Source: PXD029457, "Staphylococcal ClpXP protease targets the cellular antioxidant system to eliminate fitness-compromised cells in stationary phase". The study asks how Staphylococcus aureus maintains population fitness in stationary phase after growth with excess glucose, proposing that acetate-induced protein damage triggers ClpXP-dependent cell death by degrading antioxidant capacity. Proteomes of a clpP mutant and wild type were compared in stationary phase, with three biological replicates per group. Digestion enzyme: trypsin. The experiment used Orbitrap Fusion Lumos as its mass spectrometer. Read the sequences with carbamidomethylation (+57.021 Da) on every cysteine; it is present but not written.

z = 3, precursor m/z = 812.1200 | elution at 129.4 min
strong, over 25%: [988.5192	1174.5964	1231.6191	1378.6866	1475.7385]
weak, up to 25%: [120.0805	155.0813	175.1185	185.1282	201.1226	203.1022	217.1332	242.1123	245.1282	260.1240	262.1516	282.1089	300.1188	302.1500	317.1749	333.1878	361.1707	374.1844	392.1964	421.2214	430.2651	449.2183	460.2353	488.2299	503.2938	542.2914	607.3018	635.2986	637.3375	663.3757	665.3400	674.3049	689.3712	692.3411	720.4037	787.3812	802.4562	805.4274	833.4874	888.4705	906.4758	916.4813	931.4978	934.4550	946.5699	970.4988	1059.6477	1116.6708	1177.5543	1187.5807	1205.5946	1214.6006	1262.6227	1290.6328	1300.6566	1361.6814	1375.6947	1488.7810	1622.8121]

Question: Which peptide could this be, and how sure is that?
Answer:
#1 IQANHQITPDSIGLILGFLVER, high

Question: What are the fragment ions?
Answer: y1 = 175.1185, y5 = 663.3757, y6 = 720.4037, y7 = 833.4874, y8 = 946.5699, y9 = 1059.6477, y10 = 1116.6708, b6 = 692.3411, b7 = 805.4274, b8 = 906.4758, b11 = 1205.5946, b13 = 1375.6947, b14 = 1488.7810, b8-H2O = 888.4705, b11-H2O = 1187.5807, b12-H2O = 1300.6566, imm(F) = 120.0805
Likely also present: FPFGWGELWGIASR [z=2] - b2 = 245.1282, y2 = 262.1516, y3 = 333.1878, b3 = 392.1964, b4 = 449.2183, y5 = 503.2938, b5 = 635.2986, y6 = 689.3712, y7 = 802.4562, y8 = 931.4978, y9 = 988.5192, y10 = 1174.5964, y11 = 1231.6191, b11 = 1290.6328, y12 = 1378.6866, y13 = 1475.7385